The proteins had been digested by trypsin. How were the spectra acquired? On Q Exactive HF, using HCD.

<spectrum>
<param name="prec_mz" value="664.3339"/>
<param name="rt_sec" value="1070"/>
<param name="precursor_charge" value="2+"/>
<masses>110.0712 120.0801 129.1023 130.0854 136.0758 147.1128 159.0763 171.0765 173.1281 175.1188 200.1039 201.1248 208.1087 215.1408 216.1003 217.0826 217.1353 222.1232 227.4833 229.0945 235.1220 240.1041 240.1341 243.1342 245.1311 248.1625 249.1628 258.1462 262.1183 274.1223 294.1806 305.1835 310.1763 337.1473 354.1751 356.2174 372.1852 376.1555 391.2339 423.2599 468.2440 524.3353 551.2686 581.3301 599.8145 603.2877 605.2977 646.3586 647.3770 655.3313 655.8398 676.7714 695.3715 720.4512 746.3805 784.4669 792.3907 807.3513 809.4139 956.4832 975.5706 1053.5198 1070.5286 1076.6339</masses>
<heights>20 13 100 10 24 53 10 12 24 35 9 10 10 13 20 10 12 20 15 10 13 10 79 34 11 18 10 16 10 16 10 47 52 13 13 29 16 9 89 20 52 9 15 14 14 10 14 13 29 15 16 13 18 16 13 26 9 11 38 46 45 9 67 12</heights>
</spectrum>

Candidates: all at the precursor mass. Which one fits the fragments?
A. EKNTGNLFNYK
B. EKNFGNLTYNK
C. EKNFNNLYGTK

The answer is C. The b and y ions that match come to 7 for A, 7 for B and 12 for C.

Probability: 0.99
Fragment ions: y1+ = 147.1128, y2+ = 248.1625, y3+ = 305.1835, y4+ = 468.2440, y5+ = 581.3301, y6+ = 695.3715, y7+ = 809.4139, y8+ = 956.4832, y9+ = 1070.5286, y10++ = 599.8145, b2+ = 258.1462, b3+ = 372.1852, y1-H2O+ = 129.1023, y1-NH3+ = 130.0854, y7-NH3+ = 792.3907, b2-H2O+ = 240.1341, b3-H2O+ = 354.1751, precursor-H2O++ = 655.3313, imm. F = 120.0801, imm. Y = 136.0758